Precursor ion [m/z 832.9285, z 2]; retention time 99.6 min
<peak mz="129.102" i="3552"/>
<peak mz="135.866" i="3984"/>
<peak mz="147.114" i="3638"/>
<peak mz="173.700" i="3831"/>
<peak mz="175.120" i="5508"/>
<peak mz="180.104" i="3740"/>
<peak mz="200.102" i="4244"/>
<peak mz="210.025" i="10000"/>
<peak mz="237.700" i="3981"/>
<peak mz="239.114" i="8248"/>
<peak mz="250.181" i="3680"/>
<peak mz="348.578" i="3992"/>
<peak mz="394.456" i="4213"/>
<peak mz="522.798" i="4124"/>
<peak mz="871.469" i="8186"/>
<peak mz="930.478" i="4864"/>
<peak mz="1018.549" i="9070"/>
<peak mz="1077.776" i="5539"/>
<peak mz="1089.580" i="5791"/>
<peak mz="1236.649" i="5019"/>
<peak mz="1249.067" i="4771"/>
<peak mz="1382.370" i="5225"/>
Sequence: AQQTFAFGGNIQQVR (high, 90%)
PTMs: none
Calculated mass: 1663.8431 Da
Mass error: -0.4 ppm
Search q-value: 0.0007
From protein: G domain-containing protein (LtaPh_2310100, A0A640KI82)
Species: Leishmania tarentolae
Peak assignments:
175.120 → y1
871.469 → y8
1018.549 → y9
1089.580 → y10
1236.649 → y11
200.102 → b2

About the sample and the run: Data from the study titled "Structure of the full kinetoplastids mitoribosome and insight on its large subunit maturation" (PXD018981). The study's record names Leishmania tarentolae and Trypanosoma cruzi cruzi. The peptides result from digestion with trypsin. Measurements were performed with Q Exactive as the instrument.